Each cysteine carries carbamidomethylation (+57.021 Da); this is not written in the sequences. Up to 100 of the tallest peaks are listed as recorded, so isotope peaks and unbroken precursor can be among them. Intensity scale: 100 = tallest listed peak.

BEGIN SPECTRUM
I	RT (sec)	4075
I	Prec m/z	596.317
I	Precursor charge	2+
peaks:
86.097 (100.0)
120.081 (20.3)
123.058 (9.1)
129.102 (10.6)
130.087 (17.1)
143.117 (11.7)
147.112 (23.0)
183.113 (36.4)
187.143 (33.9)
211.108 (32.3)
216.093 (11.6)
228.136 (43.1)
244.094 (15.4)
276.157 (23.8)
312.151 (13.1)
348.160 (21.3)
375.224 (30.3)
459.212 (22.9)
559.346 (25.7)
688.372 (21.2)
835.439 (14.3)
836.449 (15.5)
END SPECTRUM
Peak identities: 86.10 = imm(L/I); 120.08 = imm(F); 129.10 = y1-H2O; 130.09 = y1-NH3; 147.11 = y1; 211.11 = b2-NH3; 228.14 = b2; 244.09 = NE internal; 276.16 = y2; 375.22 = y3; 559.35 = y5
Best match: LNEFEALVEK
Reliability: near certain
PTMs: none; Theoretical neutral mass: 1190.6183 Da; Intensity explained: 62%; Backbone bonds with an ion: 5 of 9; Protein's organism: Streptococcus pneumoniae; Stretches of unproven order: L1-N2, E3-E5, A6-L7

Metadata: The study covers Streptococcus pneumoniae TIGR4 and Streptococcus pneumoniae D39. The sample: strain: D39; genotype: wild type; material: cell lysate; extract: size-exclusion fractions 4-5, >10 kDa, SDS-PAGE band. The digesting enzyme was trypsin. Spectra were acquired on Q Exactive HF.